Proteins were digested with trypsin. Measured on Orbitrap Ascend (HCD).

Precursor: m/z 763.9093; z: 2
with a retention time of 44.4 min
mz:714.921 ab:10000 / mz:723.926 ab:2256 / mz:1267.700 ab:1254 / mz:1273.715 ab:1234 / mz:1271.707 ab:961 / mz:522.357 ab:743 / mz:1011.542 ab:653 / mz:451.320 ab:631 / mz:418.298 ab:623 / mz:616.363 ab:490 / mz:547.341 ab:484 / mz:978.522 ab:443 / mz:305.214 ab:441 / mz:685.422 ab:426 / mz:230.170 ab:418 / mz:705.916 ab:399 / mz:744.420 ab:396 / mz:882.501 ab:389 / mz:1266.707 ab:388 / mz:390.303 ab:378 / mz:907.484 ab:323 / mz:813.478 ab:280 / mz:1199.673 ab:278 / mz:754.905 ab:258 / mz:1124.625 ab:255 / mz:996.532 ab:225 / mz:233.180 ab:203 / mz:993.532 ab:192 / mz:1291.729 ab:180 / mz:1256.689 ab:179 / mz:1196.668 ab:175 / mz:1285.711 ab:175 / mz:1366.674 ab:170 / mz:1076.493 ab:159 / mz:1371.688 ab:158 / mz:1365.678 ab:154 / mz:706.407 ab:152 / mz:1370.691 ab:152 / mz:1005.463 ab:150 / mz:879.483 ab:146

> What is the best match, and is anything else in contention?
(+304.21)-LES(+79.97)QYAK(+304.21) (prob. 99%)

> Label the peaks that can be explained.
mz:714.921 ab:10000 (prec-H3PO4^2) / mz:723.926 ab:2256 (?) / mz:1267.700 ab:1254 (?) / mz:1273.715 ab:1234 (?) / mz:1271.707 ab:961 (?) / mz:522.357 ab:743 (y2) / mz:1011.542 ab:653 (y6-H3PO4) / mz:451.320 ab:631 (y1) / mz:418.298 ab:623 (b1) / mz:616.363 ab:490 (b3-H3PO4) / mz:547.341 ab:484 (b2) / mz:978.522 ab:443 (b6-H3PO4) / mz:305.214 ab:441 (whole tag) / mz:685.422 ab:426 (y3) / mz:230.170 ab:418 (?) / mz:705.916 ab:399 (?) / mz:744.420 ab:396 (b4-H3PO4) / mz:882.501 ab:389 (y5-H3PO4) / mz:1266.707 ab:388 (?) / mz:390.303 ab:378 (a1) / mz:907.484 ab:323 (b5-H3PO4) / mz:813.478 ab:280 (y4) / mz:1199.673 ab:278 (?) / mz:754.905 ab:258 (prec-H2O^2) / mz:1124.625 ab:255 (?) / mz:996.532 ab:225 (?) / mz:233.180 ab:203 (?) / mz:993.532 ab:192 (?) / mz:1291.729 ab:180 (?) / mz:1256.689 ab:179 (?) / mz:1196.668 ab:175 (?) / mz:1285.711 ab:175 (?) / mz:1366.674 ab:170 (?) / mz:1076.493 ab:159 (b6) / mz:1371.688 ab:158 (?) / mz:1365.678 ab:154 (?) / mz:706.407 ab:152 (?) / mz:1370.691 ab:152 (?) / mz:1005.463 ab:150 (b5) / mz:879.483 ab:146 (?)

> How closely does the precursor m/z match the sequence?
The deviation from the calculated m/z of 763.9092 is +0.1 ppm.

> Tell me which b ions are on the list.
b1, b2, b5 and b6.

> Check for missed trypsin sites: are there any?
No site was missed.